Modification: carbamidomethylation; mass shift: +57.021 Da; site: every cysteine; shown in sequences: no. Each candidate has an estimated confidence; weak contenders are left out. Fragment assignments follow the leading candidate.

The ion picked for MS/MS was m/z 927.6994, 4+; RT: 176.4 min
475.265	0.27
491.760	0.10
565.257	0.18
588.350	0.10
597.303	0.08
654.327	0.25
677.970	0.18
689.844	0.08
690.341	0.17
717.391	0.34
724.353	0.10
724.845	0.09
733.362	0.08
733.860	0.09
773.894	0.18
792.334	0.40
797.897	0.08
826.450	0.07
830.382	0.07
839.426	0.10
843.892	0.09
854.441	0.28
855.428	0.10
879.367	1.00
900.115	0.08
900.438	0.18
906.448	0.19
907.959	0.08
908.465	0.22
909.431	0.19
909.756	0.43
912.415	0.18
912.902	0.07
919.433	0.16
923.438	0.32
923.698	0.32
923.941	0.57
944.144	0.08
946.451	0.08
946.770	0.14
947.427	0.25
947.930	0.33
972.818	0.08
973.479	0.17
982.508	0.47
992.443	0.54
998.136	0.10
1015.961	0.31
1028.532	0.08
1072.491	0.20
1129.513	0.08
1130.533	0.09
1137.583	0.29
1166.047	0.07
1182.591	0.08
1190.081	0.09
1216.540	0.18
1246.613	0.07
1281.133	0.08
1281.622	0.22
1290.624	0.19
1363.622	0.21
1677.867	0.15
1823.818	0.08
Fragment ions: {"475.265": "b(4)", "491.760": "b(8)^2", "565.257": "y(9)^2", "588.350": "b(5)", "597.303": "b(10)^2", "654.327": "b(12)^2", "689.844": "b(13)^2", "717.391": "b(6)", "724.353": "b(14)-18^2", "724.845": "b(14)-17^2", "733.362": "b(14)^2", "733.860": "b(14)^2+i", "773.894": "b(15)-18^2", "792.334": "y(6)", "826.450": "a(7)", "830.382": "y(14)^2", "839.426": "b(16)^2", "854.441": "b(7)", "879.367": "y(7)", "907.959": "b(17)^2", "909.431": "y(25)^3", "923.438": "precursor-17^4", "947.427": "y(16)^2", "947.930": "y(16)^2+i", "972.818": "b(27)^3", "982.508": "b(8)", "992.443": "y(8)", "1015.961": "y(17)^2", "1072.491": "y(18)^2", "1129.513": "y(9)", "1190.081": "b(22)^2", "1216.540": "y(10)", "1246.613": "b(23)^2", "1281.133": "b(24)-18^2", "1281.622": "b(24)-17^2", "1290.624": "b(12)-17", "1363.622": "y(25)^2", "1677.867": "b(16)"}
Candidate peptides:
1) (-17.03)-QLIHIEHQPNGGASVIHAYSNELSHLSPMEMER: very strong, 99%
Error: +1.7 ppm | Explained intensity: 65% | Backbone bonds with an ion: 19 of 32 | Taxon: Homo sapiens

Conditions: The sample was obtained from Homo sapiens. Sample details: strain: LoVo. Digestion: trypsin. Acquired with HCD fragmentation.